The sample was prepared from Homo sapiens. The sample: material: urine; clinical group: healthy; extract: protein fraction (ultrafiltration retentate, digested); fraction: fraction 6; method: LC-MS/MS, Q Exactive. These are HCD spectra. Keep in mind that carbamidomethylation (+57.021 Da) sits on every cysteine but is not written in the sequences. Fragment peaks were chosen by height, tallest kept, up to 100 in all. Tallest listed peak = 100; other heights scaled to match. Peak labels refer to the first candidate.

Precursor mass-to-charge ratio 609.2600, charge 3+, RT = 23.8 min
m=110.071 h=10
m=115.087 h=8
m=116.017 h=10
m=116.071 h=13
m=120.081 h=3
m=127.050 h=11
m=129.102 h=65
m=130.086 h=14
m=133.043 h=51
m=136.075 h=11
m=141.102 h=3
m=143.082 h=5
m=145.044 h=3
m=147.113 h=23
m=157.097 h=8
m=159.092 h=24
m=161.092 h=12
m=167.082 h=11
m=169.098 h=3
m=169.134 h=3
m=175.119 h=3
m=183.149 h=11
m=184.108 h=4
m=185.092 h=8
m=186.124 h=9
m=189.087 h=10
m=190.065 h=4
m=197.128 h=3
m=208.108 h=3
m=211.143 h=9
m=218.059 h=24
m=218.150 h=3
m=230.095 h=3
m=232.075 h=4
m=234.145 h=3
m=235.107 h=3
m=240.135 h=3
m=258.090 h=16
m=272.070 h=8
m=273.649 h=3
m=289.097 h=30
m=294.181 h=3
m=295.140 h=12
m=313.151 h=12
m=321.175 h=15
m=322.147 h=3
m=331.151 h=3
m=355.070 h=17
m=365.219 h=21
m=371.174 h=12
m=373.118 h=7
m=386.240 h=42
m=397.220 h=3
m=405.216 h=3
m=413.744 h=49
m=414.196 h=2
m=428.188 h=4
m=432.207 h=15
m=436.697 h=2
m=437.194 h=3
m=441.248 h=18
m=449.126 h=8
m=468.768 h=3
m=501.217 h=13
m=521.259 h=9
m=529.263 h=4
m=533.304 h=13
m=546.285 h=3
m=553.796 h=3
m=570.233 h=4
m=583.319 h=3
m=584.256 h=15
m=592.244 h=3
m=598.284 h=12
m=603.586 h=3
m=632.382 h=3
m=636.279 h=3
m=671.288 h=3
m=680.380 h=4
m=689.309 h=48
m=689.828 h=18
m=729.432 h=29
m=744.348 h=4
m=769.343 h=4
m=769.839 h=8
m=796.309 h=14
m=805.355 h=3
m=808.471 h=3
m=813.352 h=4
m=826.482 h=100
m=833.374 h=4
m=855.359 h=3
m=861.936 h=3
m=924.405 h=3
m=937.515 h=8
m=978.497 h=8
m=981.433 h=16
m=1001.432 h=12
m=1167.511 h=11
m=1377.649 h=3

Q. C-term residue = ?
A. K, that is, lysine.

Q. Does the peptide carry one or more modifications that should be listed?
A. No reportable modification.

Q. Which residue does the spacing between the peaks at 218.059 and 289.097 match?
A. The difference is 71.038, which corresponds to alanine (A), residue mass 71.037.

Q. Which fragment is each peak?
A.
m/z 147.11: y1
m/z 234.15: y2
m/z 321.18: y3
m/z 161.09: y3^2+
m/z 521.26: y5
m/z 636.28: y6
m/z 796.31: y7
m/z 924.41: y8
m/z 981.43: y9
m/z 1167.51: y10
m/z 584.26: y10^2+
m/z 1377.65: y12
m/z 769.34: y13^2+
m/z 833.37: y15^2+
m/z 218.06: b2
m/z 289.10: b3
m/z 449.13: b4
m/z 129.10: y1-18
m/z 130.09: y1-17
m/z 432.21: y4-18
m/z 133.04: a1
m/z 190.07: a2
m/z 603.59: precursor-17^3+
m/z 371.17: int(CPL)
m/z 397.22: int(PLW)
m/z 159.09: Imm-W

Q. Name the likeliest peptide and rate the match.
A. CGACPLWGKCDAESSK
Estimated confidence: confident

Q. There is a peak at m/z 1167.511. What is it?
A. Ion: y10. m/z: 1167.511. Corresponds to the last 10 residues (WGKCDAESSK), charge 1+.

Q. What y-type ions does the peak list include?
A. y1, y2, y3, y5, y6, y7, y8, y9, y10, y12, y13 and y15.